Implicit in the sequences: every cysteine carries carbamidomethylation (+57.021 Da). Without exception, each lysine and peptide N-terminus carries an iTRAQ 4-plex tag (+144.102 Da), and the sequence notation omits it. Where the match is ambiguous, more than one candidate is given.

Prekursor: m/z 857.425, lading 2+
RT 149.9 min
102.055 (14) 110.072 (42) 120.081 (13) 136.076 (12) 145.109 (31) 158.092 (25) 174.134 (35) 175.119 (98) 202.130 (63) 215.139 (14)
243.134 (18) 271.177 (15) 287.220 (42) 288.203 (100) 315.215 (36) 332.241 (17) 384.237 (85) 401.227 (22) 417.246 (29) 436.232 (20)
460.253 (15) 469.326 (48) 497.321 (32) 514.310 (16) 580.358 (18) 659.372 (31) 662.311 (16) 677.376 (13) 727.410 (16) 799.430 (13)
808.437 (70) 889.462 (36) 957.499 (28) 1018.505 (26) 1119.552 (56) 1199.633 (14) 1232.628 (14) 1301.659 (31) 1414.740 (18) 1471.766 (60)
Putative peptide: GLS[Phospho]LTETELEELR
Conf.: 99%
Other possibilities: -
Modified residues: phosphorylation on S3 | Backbone bonds with an ion: 10 of 12 | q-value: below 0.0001 | From protein: Coiled-coil domain-containing protein 136 (Ccdc136, Q3TVA9) | Species: Mus musculus | Neutral mass: 1712.835 Da | Residues the ladder does not order: T7-E8, L9-E10
What each peak is: y2 at 288.20, y1 at 175.12, b3-H3PO4 at 384.24, p-H3PO4^2 at 808.44, b1 at 202.13, y9 at 1119.55, a2 at 287.22, b2 at 315.22, y7 at 889.46, a1 at 174.13, b4-H3PO4 at 497.32, tag ion at 145.11, y5 at 659.37, y11-H3PO4 at 1301.66, y3 at 417.25, b8-H3PO4 at 957.50, y8 at 1018.51, y1-NH3 at 158.09, y7-H2O^2 at 436.23, internal EL at 243.13, y12-H3PO4 at 1414.74, b6-H3PO4 at 727.41, y2-NH3 at 271.18, E immonium at 102.06, y10 at 1232.63, internal LT at 215.14, b10-H3PO4 at 1199.63

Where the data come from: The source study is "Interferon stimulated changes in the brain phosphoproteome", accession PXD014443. Material from Mus musculus was analysed. Recorded for this sample: material: primary astrocytes; extract: singly phosphorylated peptides; fraction: 2. The peptides come from proteins digested with trypsin. Measured on Q Exactive.